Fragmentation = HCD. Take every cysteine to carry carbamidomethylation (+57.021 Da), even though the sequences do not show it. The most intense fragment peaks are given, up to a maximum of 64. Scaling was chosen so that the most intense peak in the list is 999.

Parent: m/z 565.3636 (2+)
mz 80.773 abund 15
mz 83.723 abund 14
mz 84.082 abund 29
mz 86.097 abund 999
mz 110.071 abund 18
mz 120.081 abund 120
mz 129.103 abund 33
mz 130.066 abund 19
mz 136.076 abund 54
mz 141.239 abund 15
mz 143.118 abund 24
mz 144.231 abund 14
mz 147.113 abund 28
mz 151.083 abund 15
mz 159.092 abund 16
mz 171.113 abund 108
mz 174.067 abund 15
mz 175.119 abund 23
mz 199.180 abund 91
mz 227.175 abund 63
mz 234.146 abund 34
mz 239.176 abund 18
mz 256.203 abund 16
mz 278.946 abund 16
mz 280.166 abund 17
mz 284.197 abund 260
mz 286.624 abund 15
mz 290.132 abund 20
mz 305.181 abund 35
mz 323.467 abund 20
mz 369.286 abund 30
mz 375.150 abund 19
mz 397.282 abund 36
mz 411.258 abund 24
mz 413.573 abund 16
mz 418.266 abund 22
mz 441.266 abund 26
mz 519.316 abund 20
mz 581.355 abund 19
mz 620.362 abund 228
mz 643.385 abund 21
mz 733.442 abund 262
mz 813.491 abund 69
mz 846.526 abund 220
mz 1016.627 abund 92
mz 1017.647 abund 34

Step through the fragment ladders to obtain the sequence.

The neutral mass calculated from the precursor m/z 565.3636 and charge 2+ is 1128.713 Da.

Here is the y series, read from the C-terminus and starting from water plus a proton (19.018):
y1 147.113: +128.095 = K
y2 234.146: +87.033 = S
y3 305.181: +71.035 = A
y4 418.266: +113.085 = L/I
y5 519.316: +101.050 = T
y6 620.362: +101.046 = T
y7 733.442: +113.080 = L/I
y8 846.526: +113.084 = L/I
y10 1016.627: +170.101 = a gap, perhaps A + V, or G + L/I
Gap between the last y ion and the whole peptide (MH+): 113.09 = L/I

From a start of one proton (1.007), the b ions read from the N-terminal end:
b2 171.113: +170.106 = a gap, perhaps A + V, or G + L/I
b3 284.197: +113.084 = L/I
b4 397.282: +113.085 = L/I

From b 171.113, y 1016.627 and the neutral mass: 57.01 = G

Peptide: IGILITTIASK | calculated mass: 1128.712 Da. Caveat: nothing in these steps tells L from I.

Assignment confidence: confident, 99%
Peak annotations: 84.08: imm. K-NH3, 86.10: imm. L/I, 129.10: y1-H2O+, 143.12: a2+, 147.11: y1+, 171.11: b2+, 199.18: IL-CO internal, 227.18: IL internal, 234.15: y2+, 256.20: a3+, 284.20: b3+, 305.18: y3+, 369.29: a4+, 397.28: b4+, 418.27: y4+, 519.32: y5+, 620.36: y6+, 733.44: y7+, 846.53: y8+, 1016.63: y10+